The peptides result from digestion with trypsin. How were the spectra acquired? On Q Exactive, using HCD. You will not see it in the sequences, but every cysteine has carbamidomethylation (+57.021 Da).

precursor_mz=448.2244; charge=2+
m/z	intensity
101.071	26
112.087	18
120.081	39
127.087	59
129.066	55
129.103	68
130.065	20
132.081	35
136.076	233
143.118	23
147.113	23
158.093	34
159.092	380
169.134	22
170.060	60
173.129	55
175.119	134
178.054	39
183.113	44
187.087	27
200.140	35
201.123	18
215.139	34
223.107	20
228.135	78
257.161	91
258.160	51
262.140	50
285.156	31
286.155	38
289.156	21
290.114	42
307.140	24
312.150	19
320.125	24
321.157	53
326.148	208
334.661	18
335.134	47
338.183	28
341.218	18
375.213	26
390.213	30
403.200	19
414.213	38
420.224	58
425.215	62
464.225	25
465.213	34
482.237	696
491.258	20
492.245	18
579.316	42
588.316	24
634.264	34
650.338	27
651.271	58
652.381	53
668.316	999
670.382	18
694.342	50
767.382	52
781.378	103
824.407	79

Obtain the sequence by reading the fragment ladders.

Precursor m/z = 448.2244, charge = 2+, neutral mass = 894.434 Da.

y series, read from the C-terminus, beginning at water plus a proton (19.018):
y1 175.119: +156.101 = R
y2 338.183: +163.064 = Y
y3 425.215: +87.032 = S
y4 482.237: +57.022 = G
y5 668.316: +186.079 = W
y6 767.382: +99.066 = V
y7 824.407: +57.025 = G
MH+ - last y ion: 71.03 = A

b ions: N-terminus first, starting mass one proton (1.007):
b? 129.066: +128.059 = tentatively Q, or A + G, order unknown
b? 228.135: +99.069 = V
b? 414.213: +186.078 = W

Calculated mass 894.435 Da; matched peptide AGVWGSYR.

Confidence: 99%
Fragment matches: y1 (175.119), y2 (338.183), y3 (425.215), y4 (482.237), y5 (668.316), y5^2+ (334.661), y6 (767.382), y7 (824.407), b2 (129.066), b3 (228.135), b4 (414.213), y1-NH3 (158.093), y2-NH3 (321.157), y4-H2O (464.225), y4-NH3 (465.213), y5-NH3^2+ (326.148), a2 (101.071), a3 (200.140), internal VW-CO (258.160), internal VW (286.155), R-NH3 immonium (112.087), Y immonium (136.076), W immonium (159.092)